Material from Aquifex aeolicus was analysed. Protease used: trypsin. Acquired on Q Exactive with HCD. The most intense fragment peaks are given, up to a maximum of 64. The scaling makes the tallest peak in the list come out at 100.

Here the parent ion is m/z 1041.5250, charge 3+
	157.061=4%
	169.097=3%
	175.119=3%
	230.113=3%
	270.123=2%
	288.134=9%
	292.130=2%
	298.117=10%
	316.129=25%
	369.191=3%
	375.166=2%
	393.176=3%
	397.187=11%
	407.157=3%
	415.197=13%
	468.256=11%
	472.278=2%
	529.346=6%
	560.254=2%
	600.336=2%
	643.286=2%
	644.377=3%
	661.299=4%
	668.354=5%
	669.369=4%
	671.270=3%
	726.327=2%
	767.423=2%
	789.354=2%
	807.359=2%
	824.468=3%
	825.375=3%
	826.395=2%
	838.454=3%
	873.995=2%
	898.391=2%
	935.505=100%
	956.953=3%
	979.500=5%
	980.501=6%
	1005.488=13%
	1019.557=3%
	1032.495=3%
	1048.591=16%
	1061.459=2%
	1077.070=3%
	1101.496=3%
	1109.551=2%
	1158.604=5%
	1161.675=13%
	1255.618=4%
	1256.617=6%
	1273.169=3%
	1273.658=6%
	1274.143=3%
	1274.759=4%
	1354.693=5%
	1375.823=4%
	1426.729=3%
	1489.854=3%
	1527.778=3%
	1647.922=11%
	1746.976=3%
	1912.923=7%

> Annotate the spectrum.
  175.119 y1
  230.113 internal TQ
  288.134 a2
  292.130 internal QY
  298.117 b2-H2O
  316.129 b2
  375.166 internal YTQ-H2O
  393.176 internal YTQ
  397.187 b3-H2O
  407.157 internal QYD
  415.197 b3
  468.256 y9 2+
  529.346 y5
  560.254 b4-H2O
  644.377 y6
  661.299 b5-H2O
  789.354 b6-H2O
  807.359 b6
  824.468 y16 2+
  838.454 y8
  873.995 y17 2+
  935.505 y9
  1019.557 y19 2+
  1048.591 y10
  1077.070 y20 2+
  1158.604 y21 2+
  1161.675 y11
  1273.169 y23 2+
  1274.759 y12
  1354.693 y24 2+
  1489.854 y14
  1647.922 y16
  1746.976 y17

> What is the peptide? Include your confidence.
EWVYTQYDYQVGTNTLLIPGHDAAVLR, secure

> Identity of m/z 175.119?
You are looking at y1 at m/z 175.119, which corresponds to the last residue (R), charge 1+.